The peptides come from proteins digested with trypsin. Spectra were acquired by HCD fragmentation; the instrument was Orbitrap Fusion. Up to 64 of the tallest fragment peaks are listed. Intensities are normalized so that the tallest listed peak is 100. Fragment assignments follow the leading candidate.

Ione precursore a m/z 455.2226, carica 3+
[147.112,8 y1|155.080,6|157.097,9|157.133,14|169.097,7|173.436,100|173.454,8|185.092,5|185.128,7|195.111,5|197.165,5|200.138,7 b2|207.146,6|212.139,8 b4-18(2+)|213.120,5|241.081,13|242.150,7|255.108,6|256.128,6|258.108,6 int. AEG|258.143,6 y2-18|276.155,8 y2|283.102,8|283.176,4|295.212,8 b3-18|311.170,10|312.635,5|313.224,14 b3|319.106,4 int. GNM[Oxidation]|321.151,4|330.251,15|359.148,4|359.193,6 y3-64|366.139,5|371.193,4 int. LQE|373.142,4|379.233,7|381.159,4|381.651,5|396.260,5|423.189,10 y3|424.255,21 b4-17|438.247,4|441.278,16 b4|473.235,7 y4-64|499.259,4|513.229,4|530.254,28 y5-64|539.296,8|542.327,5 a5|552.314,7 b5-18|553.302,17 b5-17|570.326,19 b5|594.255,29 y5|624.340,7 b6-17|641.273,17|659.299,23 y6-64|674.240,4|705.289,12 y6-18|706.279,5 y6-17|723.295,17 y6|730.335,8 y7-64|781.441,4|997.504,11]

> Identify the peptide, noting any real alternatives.
KALQEAEGNM[Oxidation]EK
ID confidence: 99%

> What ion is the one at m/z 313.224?
The peak at m/z 313.224 belongs to b3, i.e. the first 3 residues (KAL), charge 1+.